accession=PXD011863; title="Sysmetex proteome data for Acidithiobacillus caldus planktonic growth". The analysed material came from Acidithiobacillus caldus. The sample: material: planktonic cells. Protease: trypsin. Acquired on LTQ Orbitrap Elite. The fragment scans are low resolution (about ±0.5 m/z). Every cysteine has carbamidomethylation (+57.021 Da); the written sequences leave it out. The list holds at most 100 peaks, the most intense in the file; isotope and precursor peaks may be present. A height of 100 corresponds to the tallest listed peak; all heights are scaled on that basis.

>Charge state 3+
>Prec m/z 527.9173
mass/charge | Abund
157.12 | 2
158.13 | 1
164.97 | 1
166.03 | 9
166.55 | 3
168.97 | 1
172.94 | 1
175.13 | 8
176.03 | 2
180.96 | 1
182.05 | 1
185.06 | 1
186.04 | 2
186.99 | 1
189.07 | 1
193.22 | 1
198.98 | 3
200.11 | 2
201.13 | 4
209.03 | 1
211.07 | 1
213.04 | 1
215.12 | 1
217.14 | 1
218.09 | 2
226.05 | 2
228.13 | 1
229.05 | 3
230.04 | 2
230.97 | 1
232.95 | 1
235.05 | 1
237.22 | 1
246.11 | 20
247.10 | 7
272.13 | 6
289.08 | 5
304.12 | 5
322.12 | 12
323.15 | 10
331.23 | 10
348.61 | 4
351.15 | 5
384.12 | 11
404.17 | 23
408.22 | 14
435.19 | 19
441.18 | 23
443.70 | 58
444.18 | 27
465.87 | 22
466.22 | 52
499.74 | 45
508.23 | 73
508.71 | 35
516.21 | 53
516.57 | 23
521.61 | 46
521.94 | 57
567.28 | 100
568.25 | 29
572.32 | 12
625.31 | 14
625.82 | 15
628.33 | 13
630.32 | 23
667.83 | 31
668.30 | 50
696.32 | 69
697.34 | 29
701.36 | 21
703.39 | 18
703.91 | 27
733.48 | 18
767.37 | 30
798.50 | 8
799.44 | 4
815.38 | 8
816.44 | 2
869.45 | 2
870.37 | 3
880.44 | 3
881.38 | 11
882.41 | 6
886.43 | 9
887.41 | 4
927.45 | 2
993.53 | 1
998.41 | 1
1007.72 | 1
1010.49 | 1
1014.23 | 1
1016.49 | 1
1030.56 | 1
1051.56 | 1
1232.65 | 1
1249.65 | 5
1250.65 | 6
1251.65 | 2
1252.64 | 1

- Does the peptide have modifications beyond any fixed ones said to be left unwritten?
  Nope.

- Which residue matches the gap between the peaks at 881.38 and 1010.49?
  Between the peaks lies a gap of 129.11, matching glutamate (E), for which the residue mass is 129.04.

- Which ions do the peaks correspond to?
  218.09: y2 +AK; 289.08: y3 +A; 404.17: y4 +D; 567.28: y5 +Y; 696.32: y6 +E; 348.61: y6²⁺; 767.37: y7 +A; 384.12: y7²⁺; 881.38: y8 +N; 441.18: y8²⁺; 1010.49: y9 +E; 572.32: b6; 701.36: b7 +E; 351.15: b7²⁺; 815.38: b8 +N; 408.22: b8²⁺; 886.43: b9 +A; 443.70: b9²⁺; 508.23: b10²⁺ +E; 201.13: y2-NH3; 272.13: y3-NH3; 869.45: b9-NH3; 435.19: b9-NH3²⁺ or b9-H2O²⁺; 521.94: parent-H2O³⁺; 568.25: y5 iso1; 697.34: y6 iso1; 816.44: b8 iso1; 882.41: y8 iso1; 887.41: b9 iso1

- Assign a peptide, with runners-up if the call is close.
  AKGDLSENAEYDAAK
Chance of being right: 99%

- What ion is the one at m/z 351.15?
  The peak at m/z 351.15 is b7²⁺: the first 7 residues (AKGDLSE), charge 2+.